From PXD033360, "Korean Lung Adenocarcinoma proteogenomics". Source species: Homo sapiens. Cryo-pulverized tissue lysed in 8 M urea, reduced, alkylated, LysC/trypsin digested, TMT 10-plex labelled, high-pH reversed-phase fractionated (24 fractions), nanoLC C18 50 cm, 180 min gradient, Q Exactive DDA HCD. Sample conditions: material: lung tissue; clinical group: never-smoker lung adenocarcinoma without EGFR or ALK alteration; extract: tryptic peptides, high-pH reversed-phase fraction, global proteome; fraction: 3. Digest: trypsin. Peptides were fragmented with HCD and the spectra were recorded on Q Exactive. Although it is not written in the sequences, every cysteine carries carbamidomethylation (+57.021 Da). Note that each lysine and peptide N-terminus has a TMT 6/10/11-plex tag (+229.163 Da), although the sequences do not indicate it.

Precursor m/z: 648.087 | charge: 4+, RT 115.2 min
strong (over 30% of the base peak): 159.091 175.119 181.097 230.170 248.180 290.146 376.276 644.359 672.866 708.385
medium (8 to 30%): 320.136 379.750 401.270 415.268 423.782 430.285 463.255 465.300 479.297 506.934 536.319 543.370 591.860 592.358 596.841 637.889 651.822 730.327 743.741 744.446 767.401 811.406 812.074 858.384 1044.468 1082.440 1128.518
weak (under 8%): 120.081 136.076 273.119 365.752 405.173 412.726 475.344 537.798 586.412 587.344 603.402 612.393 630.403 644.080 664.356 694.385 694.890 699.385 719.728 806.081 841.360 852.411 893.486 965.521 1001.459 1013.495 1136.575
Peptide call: KGNAQNTDGAIWQWRDDR
Reliability: 99%
Molecular formula: C106[13C]8H175N33[15N]2O34
Theoretical neutral mass: 2588.3250 Da
Explained intensity: 49%
Bonds covered: 10 of 17
Protein's organism: Homo sapiens
Order not fixed by the main ion series: K1-N3, T7-D8, I11-R15
Peak annotations:
imm. W 159.091
y1 175.119
tag ion 230.170
y2-NH3 273.119
y2 290.146
b3^2+ 379.750
y3 405.173
b4^2+ 415.268
b5^2+ 479.297
b6^2+ 536.319
b8^2+ 644.359
y10^2+ 651.822
b9-NH3^2+ 664.356
b9^2+ 672.866
b10-H2O^2+ 699.385
b10^2+ 708.385
y5-NH3 730.327
b16^3+ 767.401
y6-NH3 858.384
y7-NH3 1044.468